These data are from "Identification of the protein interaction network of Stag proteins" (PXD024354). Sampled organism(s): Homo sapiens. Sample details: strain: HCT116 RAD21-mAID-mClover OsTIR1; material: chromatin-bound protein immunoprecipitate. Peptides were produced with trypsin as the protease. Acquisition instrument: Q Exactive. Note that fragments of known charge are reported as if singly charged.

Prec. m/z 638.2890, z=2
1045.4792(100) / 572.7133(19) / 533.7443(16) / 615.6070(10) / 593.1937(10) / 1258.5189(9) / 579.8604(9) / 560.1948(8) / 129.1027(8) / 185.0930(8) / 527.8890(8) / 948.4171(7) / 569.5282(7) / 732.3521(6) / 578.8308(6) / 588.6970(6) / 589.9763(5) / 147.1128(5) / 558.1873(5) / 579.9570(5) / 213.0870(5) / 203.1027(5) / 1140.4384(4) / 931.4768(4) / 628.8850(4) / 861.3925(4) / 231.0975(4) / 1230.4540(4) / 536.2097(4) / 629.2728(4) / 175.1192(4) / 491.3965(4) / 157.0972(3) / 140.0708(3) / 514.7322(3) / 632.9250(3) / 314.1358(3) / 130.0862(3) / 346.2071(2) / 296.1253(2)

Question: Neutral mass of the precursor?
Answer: Take the m/z, subtract 1.00728, multiply what remains by 2, and you get 1274.563 Da.

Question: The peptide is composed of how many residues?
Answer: 11 residues.

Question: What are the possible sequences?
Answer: ETPSEEEQAQK
ID confidence: 99%
Not ruled out: none in contention

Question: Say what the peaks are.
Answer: y1-H2O (129.1027), y1-NH3 (130.0862), y1 (147.1128), internal PS-CO (157.0972), internal PS (185.0930), a2 (203.1027), b2-H2O (213.0870), b2 (231.0975), internal PSE-H2O (296.1253), internal PSE (314.1358), y3 (346.2071), y9-NH3 2+ (514.7322), y6 (732.3521), y7 (861.3925), y9 (1045.4792)

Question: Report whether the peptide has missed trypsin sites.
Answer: It has none.